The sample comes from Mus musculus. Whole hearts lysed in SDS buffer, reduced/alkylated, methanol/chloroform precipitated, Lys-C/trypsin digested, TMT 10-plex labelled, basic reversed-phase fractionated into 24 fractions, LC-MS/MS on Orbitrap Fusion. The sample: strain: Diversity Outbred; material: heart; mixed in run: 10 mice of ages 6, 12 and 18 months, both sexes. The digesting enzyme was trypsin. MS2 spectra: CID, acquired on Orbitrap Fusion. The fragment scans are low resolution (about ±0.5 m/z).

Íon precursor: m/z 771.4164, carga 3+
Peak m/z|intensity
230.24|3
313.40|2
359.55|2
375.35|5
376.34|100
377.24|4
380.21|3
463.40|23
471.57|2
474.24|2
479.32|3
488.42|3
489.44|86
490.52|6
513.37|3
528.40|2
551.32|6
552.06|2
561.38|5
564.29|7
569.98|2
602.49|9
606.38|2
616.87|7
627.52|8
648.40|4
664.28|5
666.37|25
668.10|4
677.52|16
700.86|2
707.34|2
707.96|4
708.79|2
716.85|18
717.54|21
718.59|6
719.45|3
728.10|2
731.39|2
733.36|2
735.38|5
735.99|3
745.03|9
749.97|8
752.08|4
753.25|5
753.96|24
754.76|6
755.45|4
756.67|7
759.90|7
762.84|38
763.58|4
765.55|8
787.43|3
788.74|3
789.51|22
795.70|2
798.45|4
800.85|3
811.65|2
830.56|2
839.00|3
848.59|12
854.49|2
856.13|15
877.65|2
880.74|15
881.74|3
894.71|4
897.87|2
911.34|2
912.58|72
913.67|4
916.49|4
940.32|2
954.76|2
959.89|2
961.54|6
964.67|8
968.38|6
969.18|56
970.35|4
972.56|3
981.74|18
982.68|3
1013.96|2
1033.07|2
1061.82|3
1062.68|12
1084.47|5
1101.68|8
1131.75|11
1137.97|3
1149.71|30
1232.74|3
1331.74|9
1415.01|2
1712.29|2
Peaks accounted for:
376.34  y1 +K(tmt)
489.44  y2 +I
602.49  y3 +I
717.54  y4 +D
880.74  y5 +Y
981.74  y6 +T
528.40  b3 +(tmt)-NAI
627.52  b4 +V
972.56  b7 +NC(cam)A
1101.68  b8 +E
551.32  b8(2+)
1232.74  b9 +M
616.87  b9(2+)
1331.74  b10 +V
666.37  b10(2+)
716.85  b11(2+) +T
798.45  b12(2+) +Y
856.13  b13(2+) +D
912.58  b14(2+) +I
969.18  b15(2+) +I
964.67  y6-NH3
1062.68  y7-H2O
707.96  b11-H2O(2+)
789.51  b12-H2O(2+)
377.24  y1+i
490.52  y2+i
718.59  y4+i
881.74  y5+i
982.68  y6+i
Interpretation: (tmt)-NAIVNC(cam)AEMVTYDIIK(tmt) (99%)
PTMs: a TMT 6/10/11-plex tag on the N-terminus, carbamidomethylation on C6 and a TMT 6/10/11-plex tag on K16
Molecular formula: C96[13C]8H172N22[15N]2O30S2
Calculated monoisotopic mass: 2311.2322 Da
Mass error: -2.1 ppm
Share of listed intensity explained: 59%
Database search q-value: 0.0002
From protein: Putative mitochondrial transporter UCP3 (Ucp3, P56501)
Protein's organism: Mus musculus
Measured neutral mass: 2311.227 Da
Order taken from the database: N1-I3, N5-A7